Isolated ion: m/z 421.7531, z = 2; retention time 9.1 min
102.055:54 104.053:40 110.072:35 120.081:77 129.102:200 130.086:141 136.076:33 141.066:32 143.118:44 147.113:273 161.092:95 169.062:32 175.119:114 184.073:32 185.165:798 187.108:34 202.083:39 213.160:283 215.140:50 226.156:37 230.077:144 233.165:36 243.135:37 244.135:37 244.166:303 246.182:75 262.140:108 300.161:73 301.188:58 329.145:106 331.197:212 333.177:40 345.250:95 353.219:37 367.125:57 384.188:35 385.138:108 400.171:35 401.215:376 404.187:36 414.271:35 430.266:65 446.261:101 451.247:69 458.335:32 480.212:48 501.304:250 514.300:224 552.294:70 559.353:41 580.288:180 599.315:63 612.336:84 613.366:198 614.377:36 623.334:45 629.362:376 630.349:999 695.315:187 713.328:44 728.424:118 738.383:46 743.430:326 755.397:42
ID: VLEAVSPK, 99%
Precursor error: +0.9 ppm
Cleavages seen: 7 of 7
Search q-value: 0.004
Neutral mass: 841.492 Da
Residues whose order the peaks leave open: none
Ion assignments: 102.055 [imm E], 129.102 [y1-H2O], 130.086 [y1-NH3], 147.113 [y1], 185.165 [a2], 187.108 [int VS], 213.160 [b2], 215.140 [int LE-CO], 226.156 [y2-H2O], 243.135 [int LE], 244.166 [y2], 331.197 [y3], 430.266 [y4], 501.304 [y5], 612.336 [y6-H2O], 630.349 [y6], 743.430 [y7]

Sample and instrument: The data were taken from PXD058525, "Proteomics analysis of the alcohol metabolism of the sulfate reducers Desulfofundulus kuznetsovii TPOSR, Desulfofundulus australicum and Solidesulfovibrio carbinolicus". Recorded for this sample: organism: Desulfofundulus kuznetsovii; strain: TPOSR; material: cells; genotype: wild type; treatment: electron donor: butanol; dose: 5 mM; medium: sulfate basal medium with cobalt and vitamin B12; time: mid-exponential phase; setting: 55 °C. For digestion, trypsin was used. Setup: Orbitrap Exploris 480, HCD.